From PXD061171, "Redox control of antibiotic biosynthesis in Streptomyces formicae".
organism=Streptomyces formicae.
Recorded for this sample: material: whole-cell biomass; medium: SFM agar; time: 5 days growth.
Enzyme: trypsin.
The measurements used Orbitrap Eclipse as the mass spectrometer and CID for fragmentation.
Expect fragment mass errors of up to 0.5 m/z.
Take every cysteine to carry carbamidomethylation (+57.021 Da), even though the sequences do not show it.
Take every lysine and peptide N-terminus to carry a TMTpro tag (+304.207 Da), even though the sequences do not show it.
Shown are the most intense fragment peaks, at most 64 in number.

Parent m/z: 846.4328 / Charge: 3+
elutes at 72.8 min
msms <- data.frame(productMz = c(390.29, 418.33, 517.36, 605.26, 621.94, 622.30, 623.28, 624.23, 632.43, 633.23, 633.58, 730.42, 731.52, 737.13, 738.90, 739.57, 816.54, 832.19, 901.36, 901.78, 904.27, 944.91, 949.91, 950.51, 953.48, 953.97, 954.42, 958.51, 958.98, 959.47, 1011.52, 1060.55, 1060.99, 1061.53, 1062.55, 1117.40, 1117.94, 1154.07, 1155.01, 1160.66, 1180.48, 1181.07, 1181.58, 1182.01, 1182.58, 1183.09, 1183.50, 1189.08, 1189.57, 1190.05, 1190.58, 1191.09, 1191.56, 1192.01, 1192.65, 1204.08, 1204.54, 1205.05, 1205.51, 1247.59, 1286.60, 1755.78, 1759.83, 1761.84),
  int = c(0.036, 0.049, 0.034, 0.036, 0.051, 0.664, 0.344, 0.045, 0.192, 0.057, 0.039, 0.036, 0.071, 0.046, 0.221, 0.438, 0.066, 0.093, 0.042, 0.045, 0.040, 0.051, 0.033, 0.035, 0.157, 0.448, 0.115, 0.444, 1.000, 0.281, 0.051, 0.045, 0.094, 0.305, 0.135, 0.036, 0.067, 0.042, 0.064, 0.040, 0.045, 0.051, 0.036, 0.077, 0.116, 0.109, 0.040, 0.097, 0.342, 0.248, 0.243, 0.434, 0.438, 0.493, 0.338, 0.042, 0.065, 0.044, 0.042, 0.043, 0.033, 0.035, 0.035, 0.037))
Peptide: LVDVSQDVIIREEDCGTER
Conf.: 99%
Chemical formula: C99[13C]7H178N28[15N]2O39S
Calculated monoisotopic mass: 2536.2764 Da
Precursor mass error: +0.1 ppm
Share of listed intensity explained: 40%
Bond coverage: 10 of 18
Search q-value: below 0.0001
Order not fixed by the main ion series: S5-D7, I9-E13, C15-T17
Assignments: 622.30 y5, 737.13 y6, 738.90 y12^2, 904.27 y15^2, 953.48 y16^2, 1060.99 y18^2, 418.33 b1, 517.36 b2, 632.43 b3, 731.52 b4, 1061.53 b7, 1160.66 b8, 901.36 b13^2, 958.98 b14^2, 1117.94 b17^2, 1182.58 b18^2, 605.26 y5-17, 1247.59 y10-17, 390.29 a1, 623.28 y5 13C, 633.23 b3 13C, 1062.55 b7 13C